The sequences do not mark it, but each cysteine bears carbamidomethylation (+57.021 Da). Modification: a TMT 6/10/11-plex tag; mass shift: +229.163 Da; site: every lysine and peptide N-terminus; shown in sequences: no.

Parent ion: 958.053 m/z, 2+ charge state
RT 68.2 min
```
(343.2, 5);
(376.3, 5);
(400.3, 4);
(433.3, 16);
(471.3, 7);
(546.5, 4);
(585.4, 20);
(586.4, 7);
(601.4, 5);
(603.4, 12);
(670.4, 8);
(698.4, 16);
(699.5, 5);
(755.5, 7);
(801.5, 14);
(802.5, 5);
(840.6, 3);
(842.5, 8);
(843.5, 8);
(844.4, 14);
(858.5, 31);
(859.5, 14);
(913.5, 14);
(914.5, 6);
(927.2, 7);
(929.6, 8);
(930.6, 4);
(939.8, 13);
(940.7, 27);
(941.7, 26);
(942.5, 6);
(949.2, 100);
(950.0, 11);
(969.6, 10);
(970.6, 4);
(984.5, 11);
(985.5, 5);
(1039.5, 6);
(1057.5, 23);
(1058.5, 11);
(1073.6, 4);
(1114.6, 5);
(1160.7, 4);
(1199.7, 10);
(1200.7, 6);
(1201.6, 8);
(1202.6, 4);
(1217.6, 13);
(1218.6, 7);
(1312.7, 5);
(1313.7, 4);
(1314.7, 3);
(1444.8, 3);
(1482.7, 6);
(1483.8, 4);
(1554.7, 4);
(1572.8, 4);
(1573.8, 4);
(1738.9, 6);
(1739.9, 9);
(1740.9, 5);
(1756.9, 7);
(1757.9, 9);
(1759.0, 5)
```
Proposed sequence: not identified

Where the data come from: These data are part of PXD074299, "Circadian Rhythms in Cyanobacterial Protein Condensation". Species of origin: Synechococcus elongatus PCC 7942 = FACHB-805. The sample: strain: PCC 7942; time: dusk; extract: soluble supernatant fraction. Protein digestion was performed with trypsin. The peptide ions were fragmented by CID; the mass spectrometer was Orbitrap Fusion Lumos. Fragment tolerance: 0.5 m/z.